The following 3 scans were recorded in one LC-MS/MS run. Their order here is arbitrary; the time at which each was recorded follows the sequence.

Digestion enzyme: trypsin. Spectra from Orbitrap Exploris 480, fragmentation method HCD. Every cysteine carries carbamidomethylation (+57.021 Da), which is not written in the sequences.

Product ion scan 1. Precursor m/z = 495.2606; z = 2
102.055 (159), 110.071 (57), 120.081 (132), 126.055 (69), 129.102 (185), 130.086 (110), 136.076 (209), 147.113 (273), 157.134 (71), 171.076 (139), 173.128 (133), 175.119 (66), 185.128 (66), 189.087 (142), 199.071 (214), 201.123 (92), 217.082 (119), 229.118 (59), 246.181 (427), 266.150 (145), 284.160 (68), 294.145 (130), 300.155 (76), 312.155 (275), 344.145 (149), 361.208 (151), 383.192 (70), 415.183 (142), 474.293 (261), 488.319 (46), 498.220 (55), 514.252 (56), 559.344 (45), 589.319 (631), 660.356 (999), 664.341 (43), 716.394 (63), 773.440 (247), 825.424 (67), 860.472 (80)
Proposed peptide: ESLADLDVK
Reliability: secure, 99%
Peak identities:
- 660.356: y6+
- 589.319: y5+
- 246.181: y2+
- 312.155: b3-H2O+
- 147.113: y1+
- 474.293: y4+
- 773.440: y7+
- 199.071: b2-H2O+
- 129.102: y1-H2O+
- 102.055: a1+
- 361.208: y3+
- 344.145: int DLD
- 415.183: int ADLD
- 189.087: a2+
- 173.128: int SL-CO
- 217.082: b2+
- 130.086: y1-NH3+
- 201.123: int SL
- 860.472: y8+
- 300.155: int LAD
- 157.134: int LA-CO
- 383.192: b4-H2O+
- 185.128: int LA
- 229.118: int DL
- 498.220: b5-H2O+
Retention time: 32.6 min

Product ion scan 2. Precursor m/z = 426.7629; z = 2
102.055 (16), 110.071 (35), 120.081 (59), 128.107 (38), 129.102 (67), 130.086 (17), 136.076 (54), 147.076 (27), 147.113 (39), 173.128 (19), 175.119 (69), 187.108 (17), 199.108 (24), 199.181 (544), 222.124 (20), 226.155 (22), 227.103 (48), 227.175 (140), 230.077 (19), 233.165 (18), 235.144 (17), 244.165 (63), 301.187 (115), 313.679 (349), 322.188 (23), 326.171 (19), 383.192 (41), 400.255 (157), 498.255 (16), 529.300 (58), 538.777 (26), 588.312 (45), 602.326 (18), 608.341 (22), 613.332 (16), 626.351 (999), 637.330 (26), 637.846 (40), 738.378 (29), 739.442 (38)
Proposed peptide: ILPEVGPK
Reliability: secure, 99%
Peak identities:
- 626.351: y6+
- 199.181: a2+
- 313.679: y6++
- 400.255: y4+
- 227.175: b2+
- 301.187: y3+
- 129.102: y1-H2O+
- 244.165: y2+
- 529.300: y5+
- 227.103: int PE
- 383.192: int PEVG
- 147.113: y1+
- 199.108: int PE-CO
- 608.341: y6-H2O+
- 226.155: y2-H2O+
- 326.171: int PEV
- 130.086: y1-NH3+
- 102.055: Imm-E
Retention time: 25.5 min

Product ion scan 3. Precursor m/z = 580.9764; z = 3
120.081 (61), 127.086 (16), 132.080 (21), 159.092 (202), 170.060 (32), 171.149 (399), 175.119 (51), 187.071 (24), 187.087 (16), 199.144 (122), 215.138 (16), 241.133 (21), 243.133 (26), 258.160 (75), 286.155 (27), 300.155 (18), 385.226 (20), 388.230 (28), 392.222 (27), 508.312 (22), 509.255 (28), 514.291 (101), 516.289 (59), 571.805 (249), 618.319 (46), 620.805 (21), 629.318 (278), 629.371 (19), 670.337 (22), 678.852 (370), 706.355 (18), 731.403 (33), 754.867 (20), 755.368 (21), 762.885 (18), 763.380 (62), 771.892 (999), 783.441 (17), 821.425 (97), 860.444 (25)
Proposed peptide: VVWVDDRNQIQVNR
Reliability: secure, 99%
Peak identities:
- 771.892: y12++
- 171.149: a2+
- 678.852: y11++
- 629.318: y10++
- 571.805: y9++
- 159.092: Imm-W
- 199.144: b2+
- 514.291: y8++
- 821.425: y13++
- 258.160: int VW-CO
- 763.380: y12-NH3++
- 516.289: y4+
- 175.119: y1+
- 388.230: y3+
- 286.155: int VW
- 670.337: y11-NH3++
- 620.805: y10-NH3++
- 385.226: b3+
- 629.371: y5+
- 762.885: y12-H2O++
Retention time: 34.3 min